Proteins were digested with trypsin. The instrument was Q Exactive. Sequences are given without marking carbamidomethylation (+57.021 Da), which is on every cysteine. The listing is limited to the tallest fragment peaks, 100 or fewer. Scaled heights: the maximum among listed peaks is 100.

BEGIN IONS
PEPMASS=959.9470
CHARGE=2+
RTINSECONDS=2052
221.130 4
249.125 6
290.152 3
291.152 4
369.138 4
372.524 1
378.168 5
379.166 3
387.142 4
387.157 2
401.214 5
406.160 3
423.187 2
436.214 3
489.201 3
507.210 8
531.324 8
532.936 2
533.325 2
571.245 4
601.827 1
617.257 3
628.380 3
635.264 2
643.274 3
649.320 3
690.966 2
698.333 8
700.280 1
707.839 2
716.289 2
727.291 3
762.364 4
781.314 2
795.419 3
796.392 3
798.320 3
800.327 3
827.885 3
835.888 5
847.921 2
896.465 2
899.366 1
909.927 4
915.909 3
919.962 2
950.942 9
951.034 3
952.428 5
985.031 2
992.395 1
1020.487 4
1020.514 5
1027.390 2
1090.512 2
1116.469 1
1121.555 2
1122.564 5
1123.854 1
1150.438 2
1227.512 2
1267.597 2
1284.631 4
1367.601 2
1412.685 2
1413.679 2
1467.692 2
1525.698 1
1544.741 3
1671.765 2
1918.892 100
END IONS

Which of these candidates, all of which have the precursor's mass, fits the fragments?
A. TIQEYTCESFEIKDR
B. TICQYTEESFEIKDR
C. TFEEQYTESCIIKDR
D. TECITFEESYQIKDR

The answer is C. b and y ions matched in the spectrum: 1 for A, 2 for B, 12 for C and 1 for D.

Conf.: almost certain, 99%
Fragment assignments: 531.324 = y4, 1020.514 = y8, 1121.555 = y9, 1284.631 = y10, 1412.685 = y11, 835.888 = y13++, 249.125 = b2, 378.168 = b3, 507.210 = b4, 635.264 = b5, 798.320 = b6, 899.366 = b7, 401.214 = y3-NH3, 1267.597 = y10-NH3, 698.333 = y11-NH3++, 762.364 = y12-H2O++, 489.201 = b4-H2O, 617.257 = b5-H2O, 781.314 = b6-NH3, 221.130 = a2, 950.942 = parent-H2O++, 1918.892 = parent, 406.160 = internal-FEE, 1413.679 = y11 iso1